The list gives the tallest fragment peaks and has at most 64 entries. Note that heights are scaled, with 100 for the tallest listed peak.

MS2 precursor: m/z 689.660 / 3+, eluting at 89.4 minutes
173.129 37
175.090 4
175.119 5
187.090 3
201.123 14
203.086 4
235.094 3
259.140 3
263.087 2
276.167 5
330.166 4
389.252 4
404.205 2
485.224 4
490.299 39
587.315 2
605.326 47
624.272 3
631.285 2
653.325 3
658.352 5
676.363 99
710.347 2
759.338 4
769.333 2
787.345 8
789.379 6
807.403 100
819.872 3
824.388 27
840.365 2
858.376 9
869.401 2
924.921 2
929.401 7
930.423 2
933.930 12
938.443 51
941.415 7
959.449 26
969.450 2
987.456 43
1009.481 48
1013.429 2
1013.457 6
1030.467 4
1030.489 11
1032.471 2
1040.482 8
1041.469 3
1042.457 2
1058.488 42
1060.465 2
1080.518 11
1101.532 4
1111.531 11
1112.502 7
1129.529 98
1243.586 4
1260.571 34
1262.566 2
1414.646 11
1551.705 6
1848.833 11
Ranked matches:
1. TVEVSHGNYAAMMADTITR (confidence 99%)
Modified residues: none | Matched intensity: 88% | Backbone bonds with an ion: 17 of 18 | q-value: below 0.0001 | Measured neutral mass: 2065.958 Da
Annotated peaks: 807.40: y7, 676.36: y6, 1129.53: b11, 938.44: y8, 1009.48: y9, 605.33: y5, 987.46: b9, 1058.49: b10, 490.30: y4, 173.13: a2, 1260.57: b12, 824.39: b8, 201.12: b2, 933.93: y17++, 1030.49: a10, 1414.65: y13, 1080.52: y10, 1848.83: y17-H2O, 1040.48: b10-H2O, 1112.50: b11-NH3, 1551.71: y14, 175.12: y1, 276.17: y2, 658.35: y6-H2O, 389.25: y3, 1101.53: a11, 175.09: internal AM-CO, 203.09: internal AM, 1243.59: y11, 485.22: b9-H2O++, 330.17: b3, 1041.47: b10-NH3, 653.33: b6, 259.14: y2-NH3, 235.09: internal MM-CO, 819.87: y15++, 710.35: b7, 263.09: internal MM, 924.92: y17-H2O++, 404.21: y7++, 587.32: y5-H2O, 869.40: y16++, 969.45: b9-H2O

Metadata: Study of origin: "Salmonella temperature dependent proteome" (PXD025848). Sample organism: Salmonella enterica subsp. enterica serovar Typhimurium str. 14028S. The study examines how Salmonella Typhimurium adapts its proteome to growth outside the host, combining nutrient-rich (LB) or minimal (PCN) medium with growth temperatures from 8 °C to 37 °C. Whole-cell lysates of wild-type cultures at late-log phase were analysed by label-free quantification, with three biological replicates per condition. Each lower temperature was compared with 37 °C in the same medium. Sample details: strain: 14028s (NCTC 12023); genotype: wild type; material: whole cell lysate; treatment: growth temperature 20 °C; medium: LB medium. Proteins were subjected to digestion with trypsin. Acquisition instrument: Q Exactive.